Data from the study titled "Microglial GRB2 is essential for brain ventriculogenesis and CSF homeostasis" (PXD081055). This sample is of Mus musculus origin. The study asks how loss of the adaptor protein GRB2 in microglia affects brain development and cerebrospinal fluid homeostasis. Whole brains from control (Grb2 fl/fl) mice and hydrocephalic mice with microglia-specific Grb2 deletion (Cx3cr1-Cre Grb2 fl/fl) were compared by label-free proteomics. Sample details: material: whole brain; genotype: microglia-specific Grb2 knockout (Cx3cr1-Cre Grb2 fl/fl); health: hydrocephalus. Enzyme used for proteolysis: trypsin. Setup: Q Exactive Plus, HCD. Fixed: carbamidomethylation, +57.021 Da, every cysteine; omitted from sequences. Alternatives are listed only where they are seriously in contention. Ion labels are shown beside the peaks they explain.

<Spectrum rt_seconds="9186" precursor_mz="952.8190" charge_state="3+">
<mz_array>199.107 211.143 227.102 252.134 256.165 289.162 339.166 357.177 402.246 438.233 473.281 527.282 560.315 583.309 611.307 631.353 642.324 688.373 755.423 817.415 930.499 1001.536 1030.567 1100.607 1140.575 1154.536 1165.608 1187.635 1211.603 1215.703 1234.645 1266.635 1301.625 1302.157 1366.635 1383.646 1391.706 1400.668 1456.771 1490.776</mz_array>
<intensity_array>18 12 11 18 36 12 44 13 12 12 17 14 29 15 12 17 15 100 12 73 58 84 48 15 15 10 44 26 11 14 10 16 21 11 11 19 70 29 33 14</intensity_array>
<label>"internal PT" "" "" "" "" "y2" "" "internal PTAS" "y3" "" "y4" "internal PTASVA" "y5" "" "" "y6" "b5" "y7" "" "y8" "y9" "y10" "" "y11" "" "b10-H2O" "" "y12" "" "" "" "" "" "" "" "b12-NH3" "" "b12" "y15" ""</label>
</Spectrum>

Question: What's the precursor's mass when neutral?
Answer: Applying (m/z − 1.00728) × 3 yields 2855.435 Da.

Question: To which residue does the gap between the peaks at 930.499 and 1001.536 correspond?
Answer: That is a gap of 71.037, so it matches alanine (A) (residue mass 71.037).

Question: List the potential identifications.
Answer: LDLWNLNSDTEVPTASVAIEGASALNR
Estimated confidence: very strong

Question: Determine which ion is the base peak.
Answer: Assignment for m/z 688.373: y7, i.e. the last 7 residues (GASALNR), charge 1+.

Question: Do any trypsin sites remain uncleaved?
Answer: None.

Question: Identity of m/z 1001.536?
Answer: That peak, m/z 1001.536, is y10: the last 10 residues (AIEGASALNR), charge 1+.